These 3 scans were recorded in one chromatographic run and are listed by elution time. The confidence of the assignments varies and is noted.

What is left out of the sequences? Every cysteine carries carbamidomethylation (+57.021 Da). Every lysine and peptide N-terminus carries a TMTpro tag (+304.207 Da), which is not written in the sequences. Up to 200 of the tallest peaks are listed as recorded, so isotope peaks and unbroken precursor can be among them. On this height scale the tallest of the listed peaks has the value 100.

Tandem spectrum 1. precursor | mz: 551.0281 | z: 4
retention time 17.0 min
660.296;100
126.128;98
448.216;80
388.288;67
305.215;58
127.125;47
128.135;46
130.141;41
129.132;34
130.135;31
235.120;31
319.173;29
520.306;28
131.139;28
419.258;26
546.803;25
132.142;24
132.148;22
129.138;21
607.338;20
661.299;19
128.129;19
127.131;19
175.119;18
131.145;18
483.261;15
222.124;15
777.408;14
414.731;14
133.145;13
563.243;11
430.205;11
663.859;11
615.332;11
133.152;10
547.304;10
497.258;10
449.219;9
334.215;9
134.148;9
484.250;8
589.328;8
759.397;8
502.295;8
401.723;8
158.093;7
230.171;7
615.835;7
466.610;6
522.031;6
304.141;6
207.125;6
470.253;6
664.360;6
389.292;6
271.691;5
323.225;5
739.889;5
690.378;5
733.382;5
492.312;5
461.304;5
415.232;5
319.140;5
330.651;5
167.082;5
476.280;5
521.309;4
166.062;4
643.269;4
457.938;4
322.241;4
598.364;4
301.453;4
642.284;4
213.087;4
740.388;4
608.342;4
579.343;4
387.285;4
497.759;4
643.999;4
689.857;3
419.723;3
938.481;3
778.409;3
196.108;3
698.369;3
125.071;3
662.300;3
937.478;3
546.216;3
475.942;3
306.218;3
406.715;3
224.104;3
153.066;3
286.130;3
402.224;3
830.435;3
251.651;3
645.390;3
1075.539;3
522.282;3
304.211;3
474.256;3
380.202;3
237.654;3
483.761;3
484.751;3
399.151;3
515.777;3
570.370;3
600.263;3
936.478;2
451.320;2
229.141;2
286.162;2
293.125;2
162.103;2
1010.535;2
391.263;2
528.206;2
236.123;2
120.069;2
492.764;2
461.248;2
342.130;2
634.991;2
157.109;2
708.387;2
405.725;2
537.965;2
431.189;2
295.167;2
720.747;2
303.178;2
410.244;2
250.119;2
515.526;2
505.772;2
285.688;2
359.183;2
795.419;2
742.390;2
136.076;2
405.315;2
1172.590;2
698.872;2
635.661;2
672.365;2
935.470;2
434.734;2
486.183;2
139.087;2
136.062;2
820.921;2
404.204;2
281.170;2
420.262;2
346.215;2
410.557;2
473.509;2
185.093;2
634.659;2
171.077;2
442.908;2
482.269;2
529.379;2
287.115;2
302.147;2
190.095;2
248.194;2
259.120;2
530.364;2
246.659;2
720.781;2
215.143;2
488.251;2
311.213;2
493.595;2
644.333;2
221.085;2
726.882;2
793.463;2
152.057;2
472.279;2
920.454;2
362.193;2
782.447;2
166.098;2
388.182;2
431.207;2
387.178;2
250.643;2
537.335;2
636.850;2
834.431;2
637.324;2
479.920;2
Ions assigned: 660.30 -> y6, 126.13 -> reporter ion, 448.22 -> y4, 305.22 -> intact tag, 127.13 -> reporter ion, 128.14 -> reporter ion, 130.14 -> reporter ion, 129.13 -> reporter ion, 130.14 -> reporter ion, 235.12 -> PH internal, 319.17 -> y3, 520.31 -> b2, 131.14 -> reporter ion, 419.26 -> b1, 546.80 -> y7²⁺, 132.14 -> reporter ion, 132.15 -> reporter ion, 129.14 -> reporter ion, 607.34 -> b3, 661.30 -> y6 M+1, 128.13 -> reporter ion, 127.13 -> reporter ion, 175.12 -> y1, 131.15 -> reporter ion, 777.41 -> b5-H3PO4, 133.15 -> reporter ion, 563.24 -> y5, 430.21 -> y4-H2O, 663.86 -> y9²⁺, 615.33 -> y8²⁺, 133.15 -> reporter ion, 547.30 -> y7²⁺ M+1, 449.22 -> y4 M+1, 134.15 -> reporter ion, 589.33 -> b3-H2O, 502.30 -> b2-H2O, 158.09 -> y1-NH3, 615.84 -> y8²⁺ M+1, 207.13 -> PH-CO internal, 664.36 -> y9²⁺ M+1, 690.38 -> b4-H2O, 492.31 -> a2, 330.65 -> y6²⁺, 521.31 -> b2 M+1, 643.27 -> y6-NH3, 642.28 -> y6-H2O, 213.09 -> PD internal, 608.34 -> b3 M+1, 579.34 -> a3, 778.41 -> b5-H3PO4 M+1, 698.37 -> y10-H3PO4²⁺, 662.30 -> y6 M+2, 546.22 -> y5-NH3, 306.22 -> intact tag M+1, 645.39 -> KPD internal, 399.15 -> PDEG internal, 570.37 -> HK internal, 391.26 -> a1, 236.12 -> PH internal M+1, 342.13 -> PDE internal, 157.11 -> y1-H2O, 708.39 -> b4, 431.19 -> y4-NH3, 698.87 -> y10-H3PO4²⁺ M+1, 486.18 -> PDEGS internal, 420.26 -> b1 M+1, 410.56 -> y8³⁺, 185.09 -> PD-CO internal, 442.91 -> y9³⁺, 302.15 -> y3-NH3, 530.36 -> KP internal, 782.45 -> HKPD internal, 431.21 -> y4-H2O M+1
Possible identities:
  NTSTS(+79.97)PHKPDEGSR: 99%
Modifications: phosphorylation on S5
Calculated monoisotopic mass: 2200.0771 Da
Precursor mass error: +2.8 ppm
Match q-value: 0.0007
Protein: Transcription factor SOX-6 (Sox6, P40645)
Measured neutral mass: 2200.083 Da

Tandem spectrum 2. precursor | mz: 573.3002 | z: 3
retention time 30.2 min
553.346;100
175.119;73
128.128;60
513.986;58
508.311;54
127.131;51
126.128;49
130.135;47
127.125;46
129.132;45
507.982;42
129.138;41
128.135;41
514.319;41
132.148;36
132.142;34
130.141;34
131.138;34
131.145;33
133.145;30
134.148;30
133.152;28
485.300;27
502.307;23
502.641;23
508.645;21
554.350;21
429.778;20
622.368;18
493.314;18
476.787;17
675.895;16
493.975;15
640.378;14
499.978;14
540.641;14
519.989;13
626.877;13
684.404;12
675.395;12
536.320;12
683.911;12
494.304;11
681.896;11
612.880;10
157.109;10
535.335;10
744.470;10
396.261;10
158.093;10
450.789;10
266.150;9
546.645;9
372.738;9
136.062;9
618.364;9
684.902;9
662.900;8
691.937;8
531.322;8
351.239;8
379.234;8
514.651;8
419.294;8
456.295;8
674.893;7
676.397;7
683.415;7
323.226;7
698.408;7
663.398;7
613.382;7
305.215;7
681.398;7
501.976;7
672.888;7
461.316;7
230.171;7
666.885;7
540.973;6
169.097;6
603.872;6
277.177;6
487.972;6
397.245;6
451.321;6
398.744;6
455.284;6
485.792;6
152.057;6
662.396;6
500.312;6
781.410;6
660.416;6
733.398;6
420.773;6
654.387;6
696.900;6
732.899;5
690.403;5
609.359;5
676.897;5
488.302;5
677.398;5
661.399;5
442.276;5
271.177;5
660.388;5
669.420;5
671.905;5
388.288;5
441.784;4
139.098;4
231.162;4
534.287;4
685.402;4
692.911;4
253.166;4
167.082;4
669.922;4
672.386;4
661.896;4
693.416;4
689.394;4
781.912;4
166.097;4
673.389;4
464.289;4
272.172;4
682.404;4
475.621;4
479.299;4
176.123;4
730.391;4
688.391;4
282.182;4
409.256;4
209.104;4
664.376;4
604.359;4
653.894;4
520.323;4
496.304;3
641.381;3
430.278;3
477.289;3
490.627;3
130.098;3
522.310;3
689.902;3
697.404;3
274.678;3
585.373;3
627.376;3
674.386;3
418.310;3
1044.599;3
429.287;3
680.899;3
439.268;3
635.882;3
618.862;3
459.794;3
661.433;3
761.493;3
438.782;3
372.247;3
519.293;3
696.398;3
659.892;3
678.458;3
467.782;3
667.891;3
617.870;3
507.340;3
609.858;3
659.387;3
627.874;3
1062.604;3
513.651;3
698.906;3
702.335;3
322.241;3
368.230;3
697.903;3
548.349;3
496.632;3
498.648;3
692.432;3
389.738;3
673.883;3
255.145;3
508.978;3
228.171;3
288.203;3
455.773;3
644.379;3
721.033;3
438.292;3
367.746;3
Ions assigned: 553.35 -> y5, 175.12 -> y1, 128.13 -> reporter ion, 127.13 -> reporter ion, 126.13 -> reporter ion, 130.14 -> reporter ion, 127.13 -> reporter ion, 129.13 -> reporter ion, 129.14 -> reporter ion, 128.14 -> reporter ion, 132.15 -> reporter ion, 132.14 -> reporter ion, 130.14 -> reporter ion, 131.14 -> reporter ion, 131.15 -> reporter ion, 133.15 -> reporter ion, 134.15 -> reporter ion, 133.15 -> reporter ion, 554.35 -> y5 M+1, 622.37 -> y6-H3PO4, 540.64 -> precursor-H3PO4³⁺, 536.32 -> y5-NH3, 157.11 -> y1-H2O, 744.47 -> b4-H3PO4, 158.09 -> y1-NH3, 450.79 -> b5-H3PO4²⁺, 266.15 -> PPA internal, 372.74 -> b4-H3PO4²⁺, 531.32 -> b2-NH3, 379.23 -> PPAI internal, 456.30 -> y4, 305.22 -> intact tag, 461.32 -> b1, 540.97 -> precursor-H3PO4³⁺ M+1, 277.18 -> y5²⁺, 271.18 -> y2-NH3, 231.16 -> b1²⁺, 534.29 -> b6-H3PO4²⁺, 176.12 -> y1 M+1, 282.18 -> PAI internal, 274.68 -> b2²⁺, 439.27 -> y4-NH3, 661.43 -> b3, 702.34 -> y6-H2O, 548.35 -> b2, 389.74 -> y7-H3PO4²⁺, 288.20 -> y2
Possible identities:
  RSLT(+79.97)RS(+79.97)PPAIR: 55%
  RS(+79.97)LTRS(+79.97)PPAIR: 40%
The site of the modification is ambiguous.
Protein: Serine/arginine repetitive matrix protein 2 (Srrm2, Q8BTI8)
Measured neutral mass: 1716.879 Da

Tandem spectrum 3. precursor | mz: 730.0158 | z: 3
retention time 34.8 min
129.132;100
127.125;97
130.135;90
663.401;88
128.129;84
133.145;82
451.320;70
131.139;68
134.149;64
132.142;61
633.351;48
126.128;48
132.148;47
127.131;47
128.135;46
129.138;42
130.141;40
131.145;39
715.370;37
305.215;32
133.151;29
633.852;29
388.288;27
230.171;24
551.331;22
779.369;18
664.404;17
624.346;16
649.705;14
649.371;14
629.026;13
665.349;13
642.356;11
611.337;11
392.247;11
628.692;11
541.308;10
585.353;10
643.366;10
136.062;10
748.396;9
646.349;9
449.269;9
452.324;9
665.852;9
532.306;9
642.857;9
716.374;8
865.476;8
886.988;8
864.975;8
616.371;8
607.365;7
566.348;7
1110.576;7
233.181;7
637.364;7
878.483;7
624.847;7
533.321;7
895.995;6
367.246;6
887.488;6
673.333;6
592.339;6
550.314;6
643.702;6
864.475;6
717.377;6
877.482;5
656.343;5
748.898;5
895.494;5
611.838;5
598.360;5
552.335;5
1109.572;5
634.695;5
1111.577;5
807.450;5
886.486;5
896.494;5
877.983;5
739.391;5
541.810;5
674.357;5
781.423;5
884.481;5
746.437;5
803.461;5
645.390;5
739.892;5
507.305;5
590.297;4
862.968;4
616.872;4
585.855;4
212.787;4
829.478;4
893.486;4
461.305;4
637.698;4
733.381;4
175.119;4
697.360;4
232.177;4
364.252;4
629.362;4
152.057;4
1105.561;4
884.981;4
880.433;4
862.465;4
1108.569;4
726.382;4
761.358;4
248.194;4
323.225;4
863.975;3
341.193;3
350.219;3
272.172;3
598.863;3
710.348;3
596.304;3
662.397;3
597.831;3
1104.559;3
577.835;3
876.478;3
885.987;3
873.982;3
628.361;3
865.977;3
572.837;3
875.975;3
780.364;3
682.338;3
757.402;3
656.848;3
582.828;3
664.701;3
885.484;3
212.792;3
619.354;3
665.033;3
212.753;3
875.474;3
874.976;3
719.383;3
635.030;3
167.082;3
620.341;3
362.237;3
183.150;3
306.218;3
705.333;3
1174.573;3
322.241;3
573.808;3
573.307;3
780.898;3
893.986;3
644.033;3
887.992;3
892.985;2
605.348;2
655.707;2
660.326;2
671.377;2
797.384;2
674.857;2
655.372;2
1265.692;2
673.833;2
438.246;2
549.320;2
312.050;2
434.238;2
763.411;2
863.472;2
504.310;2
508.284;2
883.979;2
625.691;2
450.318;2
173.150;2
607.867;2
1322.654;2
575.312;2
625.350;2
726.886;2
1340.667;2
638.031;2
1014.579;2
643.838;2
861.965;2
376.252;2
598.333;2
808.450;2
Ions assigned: 129.13 -> reporter ion, 127.13 -> reporter ion, 130.14 -> reporter ion, 663.40 -> y3, 128.13 -> reporter ion, 133.15 -> reporter ion, 451.32 -> y1, 131.14 -> reporter ion, 134.15 -> reporter ion, 132.14 -> reporter ion, 126.13 -> reporter ion, 132.15 -> reporter ion, 127.13 -> reporter ion, 128.14 -> reporter ion, 129.14 -> reporter ion, 130.14 -> reporter ion, 131.15 -> reporter ion, 305.22 -> intact tag, 133.15 -> reporter ion, 779.37 -> b5-H3PO4, 664.40 -> y3 M+1, 392.25 -> b1, 646.35 -> b4-CH4SO, 449.27 -> b2, 452.32 -> y1 M+1, 532.31 -> b3-CH4SO, 607.37 -> y8-H3PO4²⁺, 566.35 -> y2, 367.25 -> PLR internal, 746.44 -> y4-H3PO4, 645.39 -> y3-H2O, 697.36 -> precursor-H3PO4³⁺, 364.25 -> a1, 710.35 -> b4, 596.30 -> b3, 306.22 -> intact tag M+1, 573.81 -> b8-H3PO4²⁺ M+1, 573.31 -> b8-H3PO4²⁺, 549.32 -> y2-NH3, 607.87 -> y8-H3PO4²⁺ M+1
Possible identities:
  SGM(+15.99)NS(+79.97)PLRTT(+79.97)PDK: 90%
  SGM(+15.99)NS(+79.97)PLRT(+79.97)TPDK: 5%
The site of the modification is ambiguous.
Modifications: oxidation on M3, phosphorylation on S5 and phosphorylation on T10
Calculated monoisotopic mass: 2187.0293 Da
Precursor mass error: -1.7 ppm
Measured neutral mass: 2187.026 Da

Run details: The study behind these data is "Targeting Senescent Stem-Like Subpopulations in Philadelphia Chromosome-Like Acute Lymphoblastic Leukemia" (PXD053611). Species: Mus musculus. Sample details: run type: fraction series; material: leukemia cells from xenograft; health: CRLF2-rearranged Ph-like B-cell acute lymphoblastic leukemia; treatment: ruxolitinib in vivo; extract: TiO2 phosphopeptide enrichment; mixed channels: ruxolitinib 0, 3, 7, 28, 56 days in two xenograft models; fraction: 3. Digested with trypsin. Spectra from Q Exactive HF, fragmentation method HCD.